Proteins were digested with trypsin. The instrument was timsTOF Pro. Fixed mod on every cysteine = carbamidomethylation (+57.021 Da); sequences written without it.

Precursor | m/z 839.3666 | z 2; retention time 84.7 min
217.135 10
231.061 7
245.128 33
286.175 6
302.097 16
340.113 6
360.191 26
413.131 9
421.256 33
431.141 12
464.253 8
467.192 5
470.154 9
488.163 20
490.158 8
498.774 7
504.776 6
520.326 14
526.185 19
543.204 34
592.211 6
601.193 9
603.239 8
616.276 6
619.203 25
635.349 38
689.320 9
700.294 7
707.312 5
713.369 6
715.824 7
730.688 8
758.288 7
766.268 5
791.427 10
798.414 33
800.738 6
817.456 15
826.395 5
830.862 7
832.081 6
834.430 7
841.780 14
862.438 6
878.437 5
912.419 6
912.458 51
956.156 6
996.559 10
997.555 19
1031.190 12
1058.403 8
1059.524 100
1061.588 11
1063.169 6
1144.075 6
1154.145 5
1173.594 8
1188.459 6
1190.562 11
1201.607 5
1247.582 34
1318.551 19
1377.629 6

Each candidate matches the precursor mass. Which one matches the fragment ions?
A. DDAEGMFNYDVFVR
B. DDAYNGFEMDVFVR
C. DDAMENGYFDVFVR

Answer: A

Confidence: 99%
Peak identities: 231.061 b2; 302.097 b3; 413.131 b4-18; 421.256 y3; 431.141 b4; 470.154 b5-18; 488.163 b5; 520.326 y4; 601.193 b6-18; 619.203 b6; 635.349 y5; 715.824 y12-17^2; 766.268 b7; 798.414 y6; 912.458 y7; 1059.524 y8; 1190.562 y9; 1247.582 y10